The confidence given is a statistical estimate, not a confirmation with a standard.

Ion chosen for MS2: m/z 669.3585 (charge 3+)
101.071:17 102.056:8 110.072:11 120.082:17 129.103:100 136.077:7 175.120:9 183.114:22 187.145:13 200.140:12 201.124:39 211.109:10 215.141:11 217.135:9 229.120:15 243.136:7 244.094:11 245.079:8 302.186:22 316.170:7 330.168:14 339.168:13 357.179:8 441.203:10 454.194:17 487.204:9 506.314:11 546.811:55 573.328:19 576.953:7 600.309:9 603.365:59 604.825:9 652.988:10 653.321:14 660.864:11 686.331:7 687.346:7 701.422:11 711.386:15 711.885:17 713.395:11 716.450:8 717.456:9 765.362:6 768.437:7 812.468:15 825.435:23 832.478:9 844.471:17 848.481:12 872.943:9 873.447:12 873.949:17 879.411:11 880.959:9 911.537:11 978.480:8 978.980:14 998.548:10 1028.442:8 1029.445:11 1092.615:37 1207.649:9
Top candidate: EVQDLTLDPFFKPSLEK (0.99)
Bonds covered: 9 of 16
Source protein: Peptide/nickel transport system substrate-binding protein (SAMN02745219_00745, A0A1M6CT31)
Position in protein: 80-96
Neutral mass: 2005.054 Da
Marked peaks:
129.10  y1-18
546.81  y9^2
201.12  a2
1092.62  y9
825.44  y14^2
573.33  y5
711.89  y12^2 13C
101.07  Q immonium
454.19  b4-18
120.08  F immonium
229.12  b2
711.39  y12^2
330.17  DLT internal
339.17  b3-18
848.48  y7
701.42  y6
660.86  y11^2
211.11  b2-18
1207.65  y10
880.96  y15-17^2
357.18  b3
102.06  a1
686.33  b6

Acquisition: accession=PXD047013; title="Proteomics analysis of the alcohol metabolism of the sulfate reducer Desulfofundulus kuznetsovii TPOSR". Taxon: Desulfofundulus sp. TPOSR. Recorded for this sample: strain: TPOSR (DSM 110707); genome: GCF_011393055.1; material: cells; treatment: lactate (20 mM) as electron donor; time: mid-exponential phase. The protein sample was treated with trypsin for digestion. Setup: Orbitrap Exploris 480, HCD.